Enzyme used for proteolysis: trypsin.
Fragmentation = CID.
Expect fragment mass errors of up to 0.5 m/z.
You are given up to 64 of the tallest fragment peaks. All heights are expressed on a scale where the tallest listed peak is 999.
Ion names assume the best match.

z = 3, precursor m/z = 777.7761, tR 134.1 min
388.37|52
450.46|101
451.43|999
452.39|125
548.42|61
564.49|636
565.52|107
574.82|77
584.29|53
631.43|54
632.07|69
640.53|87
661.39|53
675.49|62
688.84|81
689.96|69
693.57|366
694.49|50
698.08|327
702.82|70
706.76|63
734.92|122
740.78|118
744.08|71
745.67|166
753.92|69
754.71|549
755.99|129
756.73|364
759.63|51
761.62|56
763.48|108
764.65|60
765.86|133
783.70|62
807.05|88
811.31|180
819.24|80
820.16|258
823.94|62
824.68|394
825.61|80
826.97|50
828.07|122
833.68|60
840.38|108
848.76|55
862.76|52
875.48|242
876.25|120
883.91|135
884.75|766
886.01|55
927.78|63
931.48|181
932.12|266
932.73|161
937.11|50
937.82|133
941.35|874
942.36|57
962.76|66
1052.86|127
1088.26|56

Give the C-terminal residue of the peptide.
It is lysine (K).

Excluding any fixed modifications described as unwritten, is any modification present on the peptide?
Yes - a TMTpro tag on K4 and a TMTpro tag on K15.

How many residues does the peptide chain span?
15 residues long.

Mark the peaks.
451.43 [y1], 452.39 [y1 isotope], 564.49 [y2], 565.52 [y2 isotope], 640.53 [b9++], 675.49 [y3-H2O], 693.57 [y3], 694.49 [y3 isotope], 698.08 [b10++], 745.67 [b11-H2O++], 754.71 [b11++], 811.31 [b12-H2O++], 820.16 [b12++], 824.68 [y4], 825.61 [y4 isotope], 833.68 [b5], 884.75 [b13++], 932.12 [b14-H2O++], 937.82 [y5], 941.35 [b14++], 962.76 [b6], 1052.86 [y6]

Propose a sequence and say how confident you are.
TADK[TMTpro]IEGFLDIMEIK[TMTpro]
Posterior probability: 0.99
Next best: n/a

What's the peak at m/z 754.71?
The peak at m/z 754.71 belongs to b11++, i.e. the first 11 residues (TADKIEGFLDI), charge 2+.

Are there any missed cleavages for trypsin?
Yes, 1; the enzyme did not cut after K4.

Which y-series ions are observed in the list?
y1, y2, y3, y4, y5 and y6.

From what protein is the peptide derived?
1-phosphatidylinositol 4,5-bisphosphate phosphodiesterase gamma-2 (PLCG2, P16885), residues 57 to 71.